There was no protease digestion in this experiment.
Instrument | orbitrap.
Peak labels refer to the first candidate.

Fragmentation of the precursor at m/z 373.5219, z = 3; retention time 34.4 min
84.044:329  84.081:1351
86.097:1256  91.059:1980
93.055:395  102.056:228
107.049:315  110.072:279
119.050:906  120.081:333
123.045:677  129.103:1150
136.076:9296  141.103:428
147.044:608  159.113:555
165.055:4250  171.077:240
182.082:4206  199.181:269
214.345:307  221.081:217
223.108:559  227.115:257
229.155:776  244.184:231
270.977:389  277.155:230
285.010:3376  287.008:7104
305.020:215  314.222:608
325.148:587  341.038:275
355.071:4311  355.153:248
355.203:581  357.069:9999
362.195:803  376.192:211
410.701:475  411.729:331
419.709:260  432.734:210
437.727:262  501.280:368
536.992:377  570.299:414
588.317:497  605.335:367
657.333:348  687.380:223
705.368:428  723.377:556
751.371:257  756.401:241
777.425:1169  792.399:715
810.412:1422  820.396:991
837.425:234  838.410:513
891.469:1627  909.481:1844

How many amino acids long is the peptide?
9 residues in total.

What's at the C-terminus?
That is tyrosine (Y).

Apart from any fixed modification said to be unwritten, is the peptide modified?
None.

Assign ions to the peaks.
182.082 y(1) +Y | 501.280 b(4) | 588.317 b(5) +S | 751.371 b(6) +Y | 376.192 b(6)^2+ | 838.410 b(7) +S | 419.709 b(7)^2+ | 227.115 b(2)-NH3 | 570.299 b(5)-H2O | 820.396 b(7)-H2O | 410.701 b(7)-H2O^2+ | 723.377 a(6) | 810.412 a(7) | 84.044 imm E-H2O | 84.081 imm K-NH3 | 102.056 imm E | 136.076 imm Y

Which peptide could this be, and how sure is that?
SRKESYSVY (prob. 0.99)

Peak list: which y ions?
y1.

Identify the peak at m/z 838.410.
The peak at m/z 838.410 is b(7): the first 7 residues (SRKESYS), charge 1+.